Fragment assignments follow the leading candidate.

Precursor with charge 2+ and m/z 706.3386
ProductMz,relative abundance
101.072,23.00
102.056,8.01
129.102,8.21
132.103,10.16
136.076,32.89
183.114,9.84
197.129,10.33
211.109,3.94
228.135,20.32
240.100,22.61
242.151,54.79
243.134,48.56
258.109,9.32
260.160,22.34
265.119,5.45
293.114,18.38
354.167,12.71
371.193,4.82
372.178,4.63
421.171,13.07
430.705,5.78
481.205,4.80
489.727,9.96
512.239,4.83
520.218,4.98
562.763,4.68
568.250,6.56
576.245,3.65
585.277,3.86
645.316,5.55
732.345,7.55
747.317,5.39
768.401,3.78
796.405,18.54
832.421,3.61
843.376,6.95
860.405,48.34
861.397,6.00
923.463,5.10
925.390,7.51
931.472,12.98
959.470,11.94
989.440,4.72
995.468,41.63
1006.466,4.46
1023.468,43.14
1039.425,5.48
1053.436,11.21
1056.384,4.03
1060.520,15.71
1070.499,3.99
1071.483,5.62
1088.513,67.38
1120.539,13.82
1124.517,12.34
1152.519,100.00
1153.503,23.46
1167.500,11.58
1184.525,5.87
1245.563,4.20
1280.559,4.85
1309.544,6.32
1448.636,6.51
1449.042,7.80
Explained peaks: 132.10: y1, 260.16: y2, 923.46: y7, 1070.50: y8, 1184.53: y9, 228.14: b2, 645.32: b5, 732.35: b6, 860.41: b7, 430.71: b7²⁺, 1023.47: b8, 512.24: b8²⁺, 1152.52: b9, 1280.56: b10, 242.15: y2-H2O, 243.13: y2-NH3, 371.19: y3-H2O, 372.18: y3-NH3, 1120.54: y9-CH4SO, 1167.50: y9-NH3, 211.11: b2-NH3, 796.41: b7-CH4SO, 843.38: b7-NH3, 959.47: b8-CH4SO, 1088.51: b9-CH4SO, 568.25: b9-NH3²⁺, 995.47: a8, 1124.52: a9, 240.10: int. EQ-H2O, 258.11: int. EQ, 265.12: int. YE-CO, 293.11: int. YE, 421.17: int. QYE, 101.07: imm(Q), 102.06: imm(E), 136.08: imm(Y)
Interpretation: LNNM[+15.9949]RSQYEQL (confidence 99%)
Mods: oxidation on M4 | Calculated monoisotopic mass: 1410.6562 Da | Precursor mass error: +4.6 ppm | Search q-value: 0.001 | Source protein: Keratin, type I cytoskeletal 10 (KRT10, P13645) | Protein positions: 318-328 | Stretches of unproven order: L1-N2

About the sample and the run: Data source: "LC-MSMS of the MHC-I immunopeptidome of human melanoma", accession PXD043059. Material from Homo sapiens was analysed. Conditions of this sample: extract: MHC class I immunoprecipitated peptides. Note that the peptides were measured with no protease digestion. The data come from orbitrap.